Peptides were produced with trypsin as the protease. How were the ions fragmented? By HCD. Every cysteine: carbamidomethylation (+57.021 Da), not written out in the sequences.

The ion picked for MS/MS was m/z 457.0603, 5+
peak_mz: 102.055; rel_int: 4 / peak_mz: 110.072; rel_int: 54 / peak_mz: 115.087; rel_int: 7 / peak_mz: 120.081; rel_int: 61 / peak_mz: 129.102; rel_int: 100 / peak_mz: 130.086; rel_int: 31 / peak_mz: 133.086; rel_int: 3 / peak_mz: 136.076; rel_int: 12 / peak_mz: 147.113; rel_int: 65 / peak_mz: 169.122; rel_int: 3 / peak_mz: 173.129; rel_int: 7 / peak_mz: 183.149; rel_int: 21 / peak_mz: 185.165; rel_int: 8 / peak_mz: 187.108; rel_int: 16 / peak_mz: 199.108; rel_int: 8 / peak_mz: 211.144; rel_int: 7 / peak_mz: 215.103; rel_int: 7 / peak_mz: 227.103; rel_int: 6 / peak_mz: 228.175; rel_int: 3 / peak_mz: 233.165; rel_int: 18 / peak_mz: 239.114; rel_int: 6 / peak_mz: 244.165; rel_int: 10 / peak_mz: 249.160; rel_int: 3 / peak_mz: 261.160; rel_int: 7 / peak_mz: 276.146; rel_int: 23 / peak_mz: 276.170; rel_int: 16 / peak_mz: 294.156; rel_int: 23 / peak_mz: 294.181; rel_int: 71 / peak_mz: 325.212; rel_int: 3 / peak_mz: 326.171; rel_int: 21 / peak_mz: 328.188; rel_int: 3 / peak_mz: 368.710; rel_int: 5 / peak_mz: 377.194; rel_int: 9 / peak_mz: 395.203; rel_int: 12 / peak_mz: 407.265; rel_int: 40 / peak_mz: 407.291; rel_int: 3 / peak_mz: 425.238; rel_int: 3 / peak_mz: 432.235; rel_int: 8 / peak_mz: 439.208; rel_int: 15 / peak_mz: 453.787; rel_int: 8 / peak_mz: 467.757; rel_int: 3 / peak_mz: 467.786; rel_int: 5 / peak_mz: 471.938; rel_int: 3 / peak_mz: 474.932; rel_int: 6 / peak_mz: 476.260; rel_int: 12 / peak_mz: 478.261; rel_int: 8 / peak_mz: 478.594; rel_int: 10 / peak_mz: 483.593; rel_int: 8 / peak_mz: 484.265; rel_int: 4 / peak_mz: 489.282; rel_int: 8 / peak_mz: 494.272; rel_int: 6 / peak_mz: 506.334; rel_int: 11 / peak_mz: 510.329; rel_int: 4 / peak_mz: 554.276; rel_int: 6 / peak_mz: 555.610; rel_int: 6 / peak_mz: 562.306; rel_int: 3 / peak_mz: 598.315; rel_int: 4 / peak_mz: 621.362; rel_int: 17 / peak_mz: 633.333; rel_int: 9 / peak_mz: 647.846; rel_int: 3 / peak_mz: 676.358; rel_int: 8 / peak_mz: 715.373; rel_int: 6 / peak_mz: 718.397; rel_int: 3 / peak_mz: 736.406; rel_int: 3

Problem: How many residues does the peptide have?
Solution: Peptide length = 20 residues.

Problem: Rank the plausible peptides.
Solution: GVHTVKNPENFKVPLDVIFK
Chance of being right: 99%
Lower-ranked matches: n/a

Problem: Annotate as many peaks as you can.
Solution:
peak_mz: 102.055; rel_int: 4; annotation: immonium E / peak_mz: 110.072; rel_int: 54; annotation: immonium H / peak_mz: 115.087; rel_int: 7; annotation: ? / peak_mz: 120.081; rel_int: 61; annotation: immonium F / peak_mz: 129.102; rel_int: 100; annotation: a2 / peak_mz: 130.086; rel_int: 31; annotation: y1-NH3 / peak_mz: 133.086; rel_int: 3; annotation: ? / peak_mz: 136.076; rel_int: 12; annotation: ? / peak_mz: 147.113; rel_int: 65; annotation: y1 / peak_mz: 169.122; rel_int: 3; annotation: ? / peak_mz: 173.129; rel_int: 7; annotation: ? / peak_mz: 183.149; rel_int: 21; annotation: int. PL-CO / peak_mz: 185.165; rel_int: 8; annotation: ? / peak_mz: 187.108; rel_int: 16; annotation: int. DV-CO / peak_mz: 199.108; rel_int: 8; annotation: int. PE-CO / peak_mz: 211.144; rel_int: 7; annotation: int. PL / peak_mz: 215.103; rel_int: 7; annotation: int. DV / peak_mz: 227.103; rel_int: 6; annotation: int. PE / peak_mz: 228.175; rel_int: 3; annotation: ? / peak_mz: 233.165; rel_int: 18; annotation: int. IF-CO / peak_mz: 239.114; rel_int: 6; annotation: int. HT / peak_mz: 244.165; rel_int: 10; annotation: ? / peak_mz: 249.160; rel_int: 3; annotation: ? / peak_mz: 261.160; rel_int: 7; annotation: int. IF / peak_mz: 276.146; rel_int: 23; annotation: b3-H2O / peak_mz: 276.170; rel_int: 16; annotation: y2-H2O / peak_mz: 294.156; rel_int: 23; annotation: b3 / peak_mz: 294.181; rel_int: 71; annotation: y2 / peak_mz: 325.212; rel_int: 3; annotation: ? / peak_mz: 326.171; rel_int: 21; annotation: int. PLD / peak_mz: 328.188; rel_int: 3; annotation: int. LDV / peak_mz: 368.710; rel_int: 5; annotation: b7(2+) / peak_mz: 377.194; rel_int: 9; annotation: b4-H2O / peak_mz: 395.203; rel_int: 12; annotation: b4 / peak_mz: 407.265; rel_int: 40; annotation: y3 / peak_mz: 407.291; rel_int: 3; annotation: ? / peak_mz: 425.238; rel_int: 3; annotation: int. VPLD / peak_mz: 432.235; rel_int: 8; annotation: ? / peak_mz: 439.208; rel_int: 15; annotation: ? / peak_mz: 453.787; rel_int: 8; annotation: ? / peak_mz: 467.757; rel_int: 3; annotation: ? / peak_mz: 467.786; rel_int: 5; annotation: ? / peak_mz: 471.938; rel_int: 3; annotation: ? / peak_mz: 474.932; rel_int: 6; annotation: ? / peak_mz: 476.260; rel_int: 12; annotation: b5-H2O / peak_mz: 478.261; rel_int: 8; annotation: ? / peak_mz: 478.594; rel_int: 10; annotation: ? / peak_mz: 483.593; rel_int: 8; annotation: ? / peak_mz: 484.265; rel_int: 4; annotation: b13(3+) / peak_mz: 489.282; rel_int: 8; annotation: int. NFKV / peak_mz: 494.272; rel_int: 6; annotation: b5 / peak_mz: 506.334; rel_int: 11; annotation: y4 / peak_mz: 510.329; rel_int: 4; annotation: ? / peak_mz: 554.276; rel_int: 6; annotation: ? / peak_mz: 555.610; rel_int: 6; annotation: ? / peak_mz: 562.306; rel_int: 3; annotation: ? / peak_mz: 598.315; rel_int: 4; annotation: ? / peak_mz: 621.362; rel_int: 17; annotation: y5 / peak_mz: 633.333; rel_int: 9; annotation: ? / peak_mz: 647.846; rel_int: 3; annotation: ? / peak_mz: 676.358; rel_int: 8; annotation: b12(2+) / peak_mz: 715.373; rel_int: 6; annotation: int. PENFKV / peak_mz: 718.397; rel_int: 3; annotation: b7-H2O / peak_mz: 736.406; rel_int: 3; annotation: b7

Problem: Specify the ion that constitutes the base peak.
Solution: What appears at m/z 129.102 is a2, namely the first 2 residues (GV), charge 1+, minus CO.

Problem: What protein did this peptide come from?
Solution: Lysosome-associated membrane glycoprotein 2 (Lamp2, P17047), residues 129 to 148.

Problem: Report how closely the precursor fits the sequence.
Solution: The mass error is +0.9 ppm, as the calculated m/z is 457.0599.

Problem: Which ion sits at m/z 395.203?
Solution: The peak at m/z 395.203 belongs to b4, i.e. the first 4 residues (GVHT), charge 1+.